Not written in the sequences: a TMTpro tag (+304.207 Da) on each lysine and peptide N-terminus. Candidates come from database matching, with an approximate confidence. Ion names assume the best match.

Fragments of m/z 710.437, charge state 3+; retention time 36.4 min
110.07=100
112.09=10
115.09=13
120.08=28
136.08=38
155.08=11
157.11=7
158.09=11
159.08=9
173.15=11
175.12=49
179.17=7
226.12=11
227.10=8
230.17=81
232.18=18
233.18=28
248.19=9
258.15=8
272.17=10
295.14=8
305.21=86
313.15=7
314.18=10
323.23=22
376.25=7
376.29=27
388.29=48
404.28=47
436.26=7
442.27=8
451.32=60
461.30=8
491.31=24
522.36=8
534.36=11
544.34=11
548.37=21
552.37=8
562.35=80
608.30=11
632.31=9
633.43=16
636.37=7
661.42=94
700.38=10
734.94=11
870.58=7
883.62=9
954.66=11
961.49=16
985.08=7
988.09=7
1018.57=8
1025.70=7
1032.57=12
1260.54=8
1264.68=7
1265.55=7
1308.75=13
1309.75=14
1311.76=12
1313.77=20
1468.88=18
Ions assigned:
- 451.32: y1 +K
- 883.62: y2 +K
- 954.66: y3 +A
- 1025.70: y4 +A
- 1468.88: y8
- 734.94: y8++
- 404.28: b1 +V
- 491.31: b2 +S
- 562.35: b3 +A
- 661.42: b4 +V
- 544.34: b3-H2O
- 376.29: a1
- 534.36: a3
- 633.43: a4
- 258.15: internal SAV
- 295.14: internal PTN-H2O
- 313.15: internal PTN
- 305.21: intact tag
Sequence: VSAVPTNMAAKK - confident, 99%
Molecular formula: C76[13C]21H168N18[15N]6O25S
Monoisotopic mass: 2128.2860 Da
Matched intensity: 41%
Cleavages seen: 8 of 11
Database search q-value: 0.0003
Source protein: Zinc finger RNA-binding protein (ZFR, Q96KR1)
Residues: 485-496
Species: Homo sapiens

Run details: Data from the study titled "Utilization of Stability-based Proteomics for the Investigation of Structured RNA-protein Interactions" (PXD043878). Species of origin: Homo sapiens. Sample details: strain: LNCaP; material: nuclear lysate. Digestion was done with trypsin. How were the spectra acquired? On Orbitrap Exploris 480, using HCD.